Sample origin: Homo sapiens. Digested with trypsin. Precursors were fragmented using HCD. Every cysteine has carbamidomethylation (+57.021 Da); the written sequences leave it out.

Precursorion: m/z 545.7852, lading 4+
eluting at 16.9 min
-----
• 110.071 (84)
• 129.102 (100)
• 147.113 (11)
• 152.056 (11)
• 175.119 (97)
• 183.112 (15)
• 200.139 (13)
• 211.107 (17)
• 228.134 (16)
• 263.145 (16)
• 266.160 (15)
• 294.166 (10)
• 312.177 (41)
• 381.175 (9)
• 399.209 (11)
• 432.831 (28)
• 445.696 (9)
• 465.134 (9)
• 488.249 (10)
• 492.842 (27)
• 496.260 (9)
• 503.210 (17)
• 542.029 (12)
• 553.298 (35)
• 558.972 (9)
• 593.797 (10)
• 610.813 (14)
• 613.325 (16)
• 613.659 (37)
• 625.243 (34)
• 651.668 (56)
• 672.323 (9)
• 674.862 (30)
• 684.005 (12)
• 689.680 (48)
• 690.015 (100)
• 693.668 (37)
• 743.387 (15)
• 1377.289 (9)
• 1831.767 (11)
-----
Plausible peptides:
1. LNDSHKHKDKHKDREHR | secure, 99%
Formula: C90H146N36O28 | Protein: DNA topoisomerase 1 (TOP1, P11387) | Measured neutral mass: 2179.112 Da
Peak identities: [(110.071, "immonium H"), (175.119, "y1"), (200.139, "a2"), (211.107, "b2-NH3"), (228.134, "b2"), (266.160, "int. HK"), (294.166, "y2-H2O"), (312.177, "y2"), (553.298, "y8++"), (593.797, "b10-NH3++"), (610.813, "y9++"), (613.325, "y14+++"), (651.668, "y15+++"), (674.862, "y10++"), (689.680, "y16+++"), (690.015, "y16+++ isotope"), (743.387, "y11++")]